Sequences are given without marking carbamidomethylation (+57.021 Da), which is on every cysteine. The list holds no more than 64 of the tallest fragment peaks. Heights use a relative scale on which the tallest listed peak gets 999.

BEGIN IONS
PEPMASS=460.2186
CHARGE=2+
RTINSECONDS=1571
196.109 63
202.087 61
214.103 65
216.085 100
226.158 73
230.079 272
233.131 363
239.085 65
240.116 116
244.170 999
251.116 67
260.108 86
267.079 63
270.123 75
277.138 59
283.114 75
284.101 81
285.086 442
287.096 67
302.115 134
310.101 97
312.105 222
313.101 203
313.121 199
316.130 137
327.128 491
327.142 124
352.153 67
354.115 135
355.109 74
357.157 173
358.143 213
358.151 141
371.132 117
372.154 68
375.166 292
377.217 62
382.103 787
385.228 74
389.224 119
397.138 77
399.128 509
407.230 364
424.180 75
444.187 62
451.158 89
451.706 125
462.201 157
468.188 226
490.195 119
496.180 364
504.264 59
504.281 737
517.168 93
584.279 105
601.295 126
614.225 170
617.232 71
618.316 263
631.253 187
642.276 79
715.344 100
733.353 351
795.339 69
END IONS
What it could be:
  WDNPYPK	0.95
Calculated mass: 918.4236 Da | Mass error: -1.0 ppm | Matched intensity: 43% | Cleavages seen: 5 of 6 | Residues the ladder does not order: P6-K7
Identified fragments:
- 244.170: y2
- 407.230: y3
- 504.281: y4
- 618.316: y5
- 733.353: y6
- 302.115: b2
- 601.295: y5-NH3
- 715.344: y6-H2O
- 284.101: b2-H2O
- 399.128: b3-NH3
- 496.180: b4-NH3
- 451.706: precursor-NH3++
- 327.128: internal DNP
- 375.166: internal NPY
- 490.195: internal DNPY

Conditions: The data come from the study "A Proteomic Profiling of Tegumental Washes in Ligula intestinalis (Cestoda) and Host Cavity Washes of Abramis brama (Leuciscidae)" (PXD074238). Conditions of this sample: extract: PBS wash with protease inhibitors. The protease used was trypsin. Spectra were acquired on timsTOF Pro.